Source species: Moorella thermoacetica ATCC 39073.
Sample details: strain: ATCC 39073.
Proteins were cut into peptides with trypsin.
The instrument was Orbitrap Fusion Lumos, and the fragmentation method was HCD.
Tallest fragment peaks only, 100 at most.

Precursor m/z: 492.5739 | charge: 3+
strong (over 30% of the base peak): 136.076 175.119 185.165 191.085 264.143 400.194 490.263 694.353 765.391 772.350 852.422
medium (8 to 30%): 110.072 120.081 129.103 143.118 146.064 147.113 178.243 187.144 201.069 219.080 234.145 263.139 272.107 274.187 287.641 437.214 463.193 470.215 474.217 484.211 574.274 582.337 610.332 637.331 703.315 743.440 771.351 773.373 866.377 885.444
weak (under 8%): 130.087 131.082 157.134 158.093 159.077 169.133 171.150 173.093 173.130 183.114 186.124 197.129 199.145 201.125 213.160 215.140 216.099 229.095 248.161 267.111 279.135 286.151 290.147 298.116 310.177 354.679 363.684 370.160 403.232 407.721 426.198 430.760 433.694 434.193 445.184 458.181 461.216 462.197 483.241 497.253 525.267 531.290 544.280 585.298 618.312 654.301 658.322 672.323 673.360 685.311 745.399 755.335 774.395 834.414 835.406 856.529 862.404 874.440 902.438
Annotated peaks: 175.119: y1, 290.147: y2, 437.214: y3, 574.274: y4, 287.641: y4^2+, 703.315: y5, 866.377: y6, 433.694: y6^2+, 286.151: b2, 400.194: b3, 610.332: b5, 902.438: b7, 158.093: y1-NH3, 685.311: y5-H2O, 582.337: a5, 874.440: a7, 110.072: imm. H, 120.081: imm. F, 136.076: imm. Y
First choice: RENPLYEHFDR 0.99
Theoretical neutral mass: 1474.6953 Da
Error: +3.1 ppm
Intensity explained: 25%
Bonds covered: 8 of 10
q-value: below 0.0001
Observed mass: 1474.700 Da